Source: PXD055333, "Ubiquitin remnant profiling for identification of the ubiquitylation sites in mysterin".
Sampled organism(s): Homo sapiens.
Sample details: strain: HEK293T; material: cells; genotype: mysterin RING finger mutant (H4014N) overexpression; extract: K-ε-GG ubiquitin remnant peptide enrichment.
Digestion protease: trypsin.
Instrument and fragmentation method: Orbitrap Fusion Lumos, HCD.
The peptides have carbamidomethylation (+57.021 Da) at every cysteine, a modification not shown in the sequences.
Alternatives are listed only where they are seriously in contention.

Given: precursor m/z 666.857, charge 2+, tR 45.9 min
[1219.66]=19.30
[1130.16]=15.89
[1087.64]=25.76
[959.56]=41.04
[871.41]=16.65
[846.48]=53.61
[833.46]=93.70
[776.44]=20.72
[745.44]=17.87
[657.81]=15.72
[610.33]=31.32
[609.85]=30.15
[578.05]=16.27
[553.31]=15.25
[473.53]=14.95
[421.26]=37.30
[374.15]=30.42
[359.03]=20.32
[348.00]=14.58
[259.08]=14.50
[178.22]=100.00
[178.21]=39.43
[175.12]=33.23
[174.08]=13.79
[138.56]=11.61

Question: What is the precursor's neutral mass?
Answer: From (m/z − 1.00728) × 2 we get 1331.699 Da.

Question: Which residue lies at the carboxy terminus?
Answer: Arginine (R).

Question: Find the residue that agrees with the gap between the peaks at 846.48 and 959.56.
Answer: Subtraction gives 113.08, which matches the residue mass of leucine or isoleucine (L/I) (113.08).

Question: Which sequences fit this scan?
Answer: NMQLTAGSK[GG]LR
Conf.: 0.99

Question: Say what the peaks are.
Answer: 846.48 = y7, 959.56 = y8, 175.12 = y1, 374.15 = b3, 1087.64 = y9, 745.44 = y6

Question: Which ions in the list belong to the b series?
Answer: b3.